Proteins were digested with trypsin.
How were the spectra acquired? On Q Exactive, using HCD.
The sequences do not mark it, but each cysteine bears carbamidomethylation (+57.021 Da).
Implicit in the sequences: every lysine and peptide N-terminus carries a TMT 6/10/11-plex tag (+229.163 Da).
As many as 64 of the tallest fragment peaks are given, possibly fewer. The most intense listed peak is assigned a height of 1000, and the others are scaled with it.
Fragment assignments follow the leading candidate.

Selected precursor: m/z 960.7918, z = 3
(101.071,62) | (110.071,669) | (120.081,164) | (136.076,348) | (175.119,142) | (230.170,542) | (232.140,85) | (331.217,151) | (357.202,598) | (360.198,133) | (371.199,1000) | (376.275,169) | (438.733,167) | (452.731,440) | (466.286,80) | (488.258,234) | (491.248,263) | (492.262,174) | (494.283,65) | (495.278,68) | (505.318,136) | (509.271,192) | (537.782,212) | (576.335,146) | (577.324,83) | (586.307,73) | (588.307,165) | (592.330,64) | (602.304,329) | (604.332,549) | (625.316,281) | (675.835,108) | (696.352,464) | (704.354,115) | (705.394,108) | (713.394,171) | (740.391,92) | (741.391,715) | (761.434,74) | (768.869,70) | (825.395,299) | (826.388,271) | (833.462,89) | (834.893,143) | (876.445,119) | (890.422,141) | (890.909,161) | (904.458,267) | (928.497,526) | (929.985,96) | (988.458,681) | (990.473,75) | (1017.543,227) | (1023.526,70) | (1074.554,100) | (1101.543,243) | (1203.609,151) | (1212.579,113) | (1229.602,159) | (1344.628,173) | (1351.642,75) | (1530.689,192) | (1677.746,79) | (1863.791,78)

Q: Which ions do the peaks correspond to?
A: imm. Q = 101.071, imm. H = 110.071, imm. F = 120.081, imm. Y = 136.076, y1 = 175.119, intact tag = 230.170, y2 = 232.140, b1 = 331.217, y3 = 360.198, b4++ = 371.199, b5++ = 452.731, y4 = 488.258, b2 = 491.248, b6++ = 509.271, b7++ = 537.782, a3 = 576.335, b8++ = 602.304, b3 = 604.332, y5 = 625.316, b9++ = 675.835, y6 = 696.352, b10++ = 704.354, a4 = 713.394, b4 = 741.391, b11++ = 768.869, y7 = 825.395, b12++ = 826.388, b13++ = 890.422, b5 = 904.458, y8 = 988.458, b6 = 1017.543, b7 = 1074.554, y9 = 1101.543, b8 = 1203.609, y10-NH3 = 1212.579, y10 = 1229.602, y11 = 1344.628, y13 = 1530.689, y14 = 1677.746

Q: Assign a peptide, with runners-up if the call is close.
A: TCLHYLGEFGEDQIYEAHQQGR (almost certain, 99%)

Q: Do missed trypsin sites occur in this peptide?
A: The peptide contains none.

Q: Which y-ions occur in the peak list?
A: y1, y2, y3, y4, y5, y6, y7, y8, y9, y10, y11, y13 and y14.

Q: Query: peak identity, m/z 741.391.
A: The identity of the m/z 741.391 peak is b4: the first 4 residues (TCLH), charge 1+.